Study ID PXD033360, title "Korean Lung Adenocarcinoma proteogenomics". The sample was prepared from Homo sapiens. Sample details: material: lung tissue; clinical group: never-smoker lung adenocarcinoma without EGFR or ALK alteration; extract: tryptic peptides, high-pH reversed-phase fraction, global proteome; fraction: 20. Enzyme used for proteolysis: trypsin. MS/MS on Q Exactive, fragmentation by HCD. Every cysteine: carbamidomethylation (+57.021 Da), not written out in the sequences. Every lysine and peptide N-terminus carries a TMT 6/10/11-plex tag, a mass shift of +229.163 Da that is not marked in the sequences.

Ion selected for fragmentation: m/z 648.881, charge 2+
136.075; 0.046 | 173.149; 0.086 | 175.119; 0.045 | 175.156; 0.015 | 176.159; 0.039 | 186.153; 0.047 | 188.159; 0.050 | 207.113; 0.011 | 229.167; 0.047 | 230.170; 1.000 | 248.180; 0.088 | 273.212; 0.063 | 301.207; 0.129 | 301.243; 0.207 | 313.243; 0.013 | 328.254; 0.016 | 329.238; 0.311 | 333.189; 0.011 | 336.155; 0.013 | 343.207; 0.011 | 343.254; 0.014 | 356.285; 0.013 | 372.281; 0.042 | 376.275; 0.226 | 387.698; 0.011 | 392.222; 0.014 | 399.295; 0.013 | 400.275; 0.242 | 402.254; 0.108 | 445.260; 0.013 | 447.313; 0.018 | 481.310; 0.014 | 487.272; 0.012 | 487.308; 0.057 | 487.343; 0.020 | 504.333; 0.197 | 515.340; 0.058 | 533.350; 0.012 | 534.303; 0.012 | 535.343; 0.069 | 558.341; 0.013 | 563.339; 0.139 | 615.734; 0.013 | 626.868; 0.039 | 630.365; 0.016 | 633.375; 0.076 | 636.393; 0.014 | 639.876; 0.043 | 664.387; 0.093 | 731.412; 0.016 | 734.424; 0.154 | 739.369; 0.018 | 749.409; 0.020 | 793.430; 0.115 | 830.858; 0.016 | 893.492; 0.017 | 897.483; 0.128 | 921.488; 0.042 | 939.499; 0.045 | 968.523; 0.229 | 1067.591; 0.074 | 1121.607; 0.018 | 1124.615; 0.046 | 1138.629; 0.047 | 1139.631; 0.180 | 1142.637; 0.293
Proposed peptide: VAYTEQK
Assignment confidence: almost certain, 99%
Formula: C53[13C]8H99N11[15N]2O17; Calculated monoisotopic mass: 1295.7491 Da; Bonds covered: 6 of 6; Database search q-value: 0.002; Protein match: Protein disulfide-isomerase A3 (PDIA3, P30101); Species: Homo sapiens; Measured neutral mass: 1295.747 Da
Fragment matches: tag ion (230.17) | b1 (329.24) | b2 (400.28) | y6 (968.52) | y1 (376.28) | a1 (301.24) | y2 (504.33) | y4 (734.42) | b3 (563.34) | y5 (897.48) | b5 (793.43) | b4 (664.39) | y3 (633.38) | a3 (535.34) | y2-NH3 (487.31) | Imm-Y (136.08) | parent-H2O^2+ (639.88) | b6 (921.49) | a2 (372.28) | a6 (893.49) | a4 (636.39) | AYT internal (336.16)